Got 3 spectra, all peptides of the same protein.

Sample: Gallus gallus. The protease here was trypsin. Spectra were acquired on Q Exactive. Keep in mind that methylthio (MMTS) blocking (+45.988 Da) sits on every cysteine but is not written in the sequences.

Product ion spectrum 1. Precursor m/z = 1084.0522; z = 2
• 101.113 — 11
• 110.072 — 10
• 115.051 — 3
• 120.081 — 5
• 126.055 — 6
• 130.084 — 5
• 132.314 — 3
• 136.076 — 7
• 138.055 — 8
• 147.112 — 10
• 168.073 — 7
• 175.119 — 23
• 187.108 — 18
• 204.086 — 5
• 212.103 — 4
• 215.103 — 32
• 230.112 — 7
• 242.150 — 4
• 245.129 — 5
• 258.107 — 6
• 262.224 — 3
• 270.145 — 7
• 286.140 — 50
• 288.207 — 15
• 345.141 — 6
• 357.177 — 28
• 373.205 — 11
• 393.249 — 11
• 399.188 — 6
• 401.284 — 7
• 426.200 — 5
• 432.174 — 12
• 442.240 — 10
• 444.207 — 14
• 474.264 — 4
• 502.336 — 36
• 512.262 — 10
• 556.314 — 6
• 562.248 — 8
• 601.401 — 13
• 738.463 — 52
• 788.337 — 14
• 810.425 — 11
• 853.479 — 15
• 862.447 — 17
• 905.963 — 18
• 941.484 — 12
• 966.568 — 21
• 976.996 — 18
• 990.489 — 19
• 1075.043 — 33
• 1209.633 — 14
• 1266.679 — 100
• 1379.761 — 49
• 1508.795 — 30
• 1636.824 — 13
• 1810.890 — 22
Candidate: DVAASSQELGQDLDHVTILR
Posterior probability: 99%
Other contenders: none close
Annotation:
• 101.113 — 11 ?
• 110.072 — 10 H immonium
• 115.051 — 3 ?
• 120.081 — 5 ?
• 126.055 — 6 ?
• 130.084 — 5 ?
• 132.314 — 3 ?
• 136.076 — 7 ?
• 138.055 — 8 ?
• 147.112 — 10 ?
• 168.073 — 7 ?
• 175.119 — 23 y1
• 187.108 — 18 a2
• 204.086 — 5 ?
• 212.103 — 4 int(AAS-H2O)
• 215.103 — 32 b2
• 230.112 — 7 int(AAS)
• 242.150 — 4 int(VAA)
• 245.129 — 5 ?
• 258.107 — 6 int(QE)
• 262.224 — 3 ?
• 270.145 — 7 ?
• 286.140 — 50 b3
• 288.207 — 15 y2
• 345.141 — 6 int(SQE)
• 357.177 — 28 b4
• 373.205 — 11 ?
• 393.249 — 11 ?
• 399.188 — 6 ?
• 401.284 — 7 y3
• 426.200 — 5 b5-H2O
• 432.174 — 12 int(SSQE)
• 442.240 — 10 ?
• 444.207 — 14 b5
• 474.264 — 4 ?
• 502.336 — 36 y4
• 512.262 — 10 ?
• 556.314 — 6 ?
• 562.248 — 8 ?
• 601.401 — 13 y5
• 738.463 — 52 y6
• 788.337 — 14 b8
• 810.425 — 11 y14-NH3++
• 853.479 — 15 y7
• 862.447 — 17 y15++
• 905.963 — 18 y16++
• 941.484 — 12 y17++
• 966.568 — 21 y8
• 976.996 — 18 y18++
• 990.489 — 19 ?
• 1075.043 — 33 prec-H2O++
• 1209.633 — 14 ?
• 1266.679 — 100 y11
• 1379.761 — 49 y12
• 1508.795 — 30 y13
• 1636.824 — 13 ?
• 1810.890 — 22 ?

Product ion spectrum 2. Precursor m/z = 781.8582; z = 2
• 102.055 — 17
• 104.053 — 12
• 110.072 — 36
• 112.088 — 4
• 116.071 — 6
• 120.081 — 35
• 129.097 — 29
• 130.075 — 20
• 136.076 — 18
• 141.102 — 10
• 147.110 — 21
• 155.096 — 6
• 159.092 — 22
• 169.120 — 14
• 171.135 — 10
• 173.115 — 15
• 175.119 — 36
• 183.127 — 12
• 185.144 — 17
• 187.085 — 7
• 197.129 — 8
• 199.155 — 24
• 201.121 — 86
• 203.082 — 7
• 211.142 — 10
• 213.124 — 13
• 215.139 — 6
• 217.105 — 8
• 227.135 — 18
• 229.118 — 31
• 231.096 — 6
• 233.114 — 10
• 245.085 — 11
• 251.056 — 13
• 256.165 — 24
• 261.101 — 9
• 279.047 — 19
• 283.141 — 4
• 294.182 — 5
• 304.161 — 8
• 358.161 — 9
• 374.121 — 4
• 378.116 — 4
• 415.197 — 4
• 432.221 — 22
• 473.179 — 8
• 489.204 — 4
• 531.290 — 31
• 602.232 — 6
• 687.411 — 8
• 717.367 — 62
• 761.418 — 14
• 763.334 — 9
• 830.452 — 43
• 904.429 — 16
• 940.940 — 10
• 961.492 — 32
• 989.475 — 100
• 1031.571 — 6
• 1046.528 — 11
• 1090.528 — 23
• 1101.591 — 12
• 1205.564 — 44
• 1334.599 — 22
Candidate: DLEDEMLWVQER
Posterior probability: 99%
Other contenders: none close
Annotation:
• 102.055 — 17 E immonium
• 104.053 — 12 M immonium
• 110.072 — 36 ?
• 112.088 — 4 R-NH3 immonium
• 116.071 — 6 ?
• 120.081 — 35 ?
• 129.097 — 29 ?
• 130.075 — 20 ?
• 136.076 — 18 ?
• 141.102 — 10 ?
• 147.110 — 21 ?
• 155.096 — 6 ?
• 159.092 — 22 W immonium
• 169.120 — 14 ?
• 171.135 — 10 ?
• 173.115 — 15 ?
• 175.119 — 36 y1
• 183.127 — 12 ?
• 185.144 — 17 ?
• 187.085 — 7 ?
• 197.129 — 8 ?
• 199.155 — 24 ?
• 201.121 — 86 a2
• 203.082 — 7 ?
• 211.142 — 10 ?
• 213.124 — 13 ?
• 215.139 — 6 ?
• 217.105 — 8 ?
• 227.135 — 18 ?
• 229.118 — 31 b2
• 231.096 — 6 ?
• 233.114 — 10 ?
• 245.085 — 11 ?
• 251.056 — 13 ?
• 256.165 — 24 ?
• 261.101 — 9 ?
• 279.047 — 19 ?
• 283.141 — 4 ?
• 294.182 — 5 ?
• 304.161 — 8 y2
• 358.161 — 9 b3
• 374.121 — 4 int(EDE)
• 378.116 — 4 ?
• 415.197 — 4 y3-NH3
• 432.221 — 22 y3
• 473.179 — 8 ?
• 489.204 — 4 int(DEML)
• 531.290 — 31 y4
• 602.232 — 6 b5
• 687.411 — 8 ?
• 717.367 — 62 y5
• 761.418 — 14 ?
• 763.334 — 9 ?
• 830.452 — 43 y6
• 904.429 — 16 ?
• 940.940 — 10 ?
• 961.492 — 32 y7
• 989.475 — 100 ?
• 1031.571 — 6 ?
• 1046.528 — 11 ?
• 1090.528 — 23 y8
• 1101.591 — 12 ?
• 1205.564 — 44 y9
• 1334.599 — 22 y10

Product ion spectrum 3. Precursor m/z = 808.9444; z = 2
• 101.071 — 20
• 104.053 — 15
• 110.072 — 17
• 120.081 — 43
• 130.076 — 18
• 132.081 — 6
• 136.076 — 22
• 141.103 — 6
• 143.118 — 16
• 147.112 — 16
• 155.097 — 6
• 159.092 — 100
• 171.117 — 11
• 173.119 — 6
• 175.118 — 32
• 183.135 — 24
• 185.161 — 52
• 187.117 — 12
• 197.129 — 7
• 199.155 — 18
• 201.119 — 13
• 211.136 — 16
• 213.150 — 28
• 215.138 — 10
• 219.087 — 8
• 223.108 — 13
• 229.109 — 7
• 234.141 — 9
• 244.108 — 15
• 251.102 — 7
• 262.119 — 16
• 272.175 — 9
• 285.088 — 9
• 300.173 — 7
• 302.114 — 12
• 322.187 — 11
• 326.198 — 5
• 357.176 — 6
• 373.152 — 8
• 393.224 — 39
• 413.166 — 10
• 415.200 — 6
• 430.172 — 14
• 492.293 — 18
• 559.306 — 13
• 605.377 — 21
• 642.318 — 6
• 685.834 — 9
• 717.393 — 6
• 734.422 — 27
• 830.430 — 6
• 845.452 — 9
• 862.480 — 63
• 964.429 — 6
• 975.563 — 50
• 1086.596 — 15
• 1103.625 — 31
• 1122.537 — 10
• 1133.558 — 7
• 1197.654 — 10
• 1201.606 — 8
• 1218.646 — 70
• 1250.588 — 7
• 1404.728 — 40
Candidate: VLWDQLQELVAFR
Posterior probability: 99%
Other contenders: none close
Annotation:
• 101.071 — 20 Q immonium
• 104.053 — 15 ?
• 110.072 — 17 ?
• 120.081 — 43 F immonium
• 130.076 — 18 ?
• 132.081 — 6 ?
• 136.076 — 22 ?
• 141.103 — 6 ?
• 143.118 — 16 ?
• 147.112 — 16 ?
• 155.097 — 6 ?
• 159.092 — 100 W immonium
• 171.117 — 11 ?
• 173.119 — 6 ?
• 175.118 — 32 y1
• 183.135 — 24 ?
• 185.161 — 52 ?
• 187.117 — 12 ?
• 197.129 — 7 ?
• 199.155 — 18 ?
• 201.119 — 13 ?
• 211.136 — 16 ?
• 213.150 — 28 ?
• 215.138 — 10 ?
• 219.087 — 8 ?
• 223.108 — 13 ?
• 229.109 — 7 ?
• 234.141 — 9 ?
• 244.108 — 15 ?
• 251.102 — 7 ?
• 262.119 — 16 ?
• 272.175 — 9 int(LW-CO)
• 285.088 — 9 ?
• 300.173 — 7 int(LW)
• 302.114 — 12 int(WD)
• 322.187 — 11 y2
• 326.198 — 5 ?
• 357.176 — 6 int(DQL)
• 373.152 — 8 ?
• 393.224 — 39 y3
• 413.166 — 10 ?
• 415.200 — 6 int(LWD)
• 430.172 — 14 int(WDQ)
• 492.293 — 18 y4
• 559.306 — 13 ?
• 605.377 — 21 y5
• 642.318 — 6 ?
• 685.834 — 9 ?
• 717.393 — 6 y6-NH3
• 734.422 — 27 y6
• 830.430 — 6 ?
• 845.452 — 9 y7-NH3
• 862.480 — 63 y7
• 964.429 — 6 ?
• 975.563 — 50 y8
• 1086.596 — 15 y9-NH3
• 1103.625 — 31 y9
• 1122.537 — 10 ?
• 1133.558 — 7 ?
• 1197.654 — 10 ?
• 1201.606 — 8 ?
• 1218.646 — 70 y10
• 1250.588 — 7 ?
• 1404.728 — 40 y11

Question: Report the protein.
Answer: Spectrin beta chain (SPTB, A0A8V0ZJ21).